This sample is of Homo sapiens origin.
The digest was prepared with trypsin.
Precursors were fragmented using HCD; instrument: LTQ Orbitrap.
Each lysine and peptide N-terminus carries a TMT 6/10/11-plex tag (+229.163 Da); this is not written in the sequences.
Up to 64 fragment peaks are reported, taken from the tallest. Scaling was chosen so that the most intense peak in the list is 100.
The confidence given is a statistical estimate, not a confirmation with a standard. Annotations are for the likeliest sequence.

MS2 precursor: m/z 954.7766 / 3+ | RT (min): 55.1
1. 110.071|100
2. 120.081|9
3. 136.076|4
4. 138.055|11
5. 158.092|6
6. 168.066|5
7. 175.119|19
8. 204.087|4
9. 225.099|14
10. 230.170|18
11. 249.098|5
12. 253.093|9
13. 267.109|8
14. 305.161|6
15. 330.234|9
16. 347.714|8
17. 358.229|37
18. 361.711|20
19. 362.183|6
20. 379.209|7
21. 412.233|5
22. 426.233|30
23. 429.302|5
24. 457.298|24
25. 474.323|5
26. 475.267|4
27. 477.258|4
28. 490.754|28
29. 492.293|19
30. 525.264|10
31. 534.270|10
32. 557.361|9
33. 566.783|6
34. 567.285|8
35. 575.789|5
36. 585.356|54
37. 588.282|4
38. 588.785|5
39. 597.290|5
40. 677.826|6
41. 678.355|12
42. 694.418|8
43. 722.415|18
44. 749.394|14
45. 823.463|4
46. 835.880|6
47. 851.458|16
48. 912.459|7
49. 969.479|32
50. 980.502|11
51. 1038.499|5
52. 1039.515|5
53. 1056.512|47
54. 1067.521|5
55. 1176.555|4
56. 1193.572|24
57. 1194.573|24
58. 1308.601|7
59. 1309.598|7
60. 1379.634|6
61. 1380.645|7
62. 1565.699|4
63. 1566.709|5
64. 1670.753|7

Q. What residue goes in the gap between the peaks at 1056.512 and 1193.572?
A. The observed gap, 137.060, agrees with the residue mass of histidine (H), 137.059.

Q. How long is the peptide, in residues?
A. The peptide is 24 residues long.

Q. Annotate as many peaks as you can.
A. 175.119 -> y1+ +R; 379.209 -> y3+ +GF; 492.293 -> y4+ +L; 678.355 -> y6+ +GE; 749.394 -> y7+ +A; 912.459 -> y8+ +Y; 969.479 -> y9+ +G; 1056.512 -> y10+ +S; 1193.572 -> y11+ +H; 597.290 -> y11++; 1308.601 -> y12+ +D; 1379.634 -> y13+ +A; 1565.699 -> y15+ +GE; 358.229 -> b1+ +Q; 457.298 -> b2+ +V; 585.356 -> b3+ +Q; 722.415 -> b4+ +H; 361.711 -> b4++; 851.458 -> b5+ +E; 426.233 -> b5++; 980.502 -> b6+ +E; 490.754 -> b6++; 534.270 -> b7++ +S; 677.826 -> b10++ +TEG; 158.092 -> y1-NH3+; 305.161 -> y2-NH3+; 362.183 -> y3-NH3+; 475.267 -> y4-NH3+; 1038.499 -> y10-H2O+; 1176.555 -> y11-NH3+; 588.282 -> y11-H2O++; 525.264 -> b7-H2O++; 575.789 -> b8-H2O++; 330.234 -> a1+; 429.302 -> a2+; 557.361 -> a3+; 694.418 -> a4+; 823.463 -> a5+; 225.099 -> internal HS; 249.098 -> internal HE-H2O; 253.093 -> internal DH; 267.109 -> internal HE; 110.071 -> immonium H; 120.081 -> immonium F; 136.076 -> immonium Y; 230.170 -> intact tag; 588.785 -> y11-H2O++ iso1; 1194.573 -> y11+ iso1; 1309.598 -> y12+ iso1; 1380.645 -> y13+ iso1; 1566.709 -> y15+ iso1

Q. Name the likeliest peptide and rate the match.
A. QVQHEESTEGEADHSGYAGELGFR 99%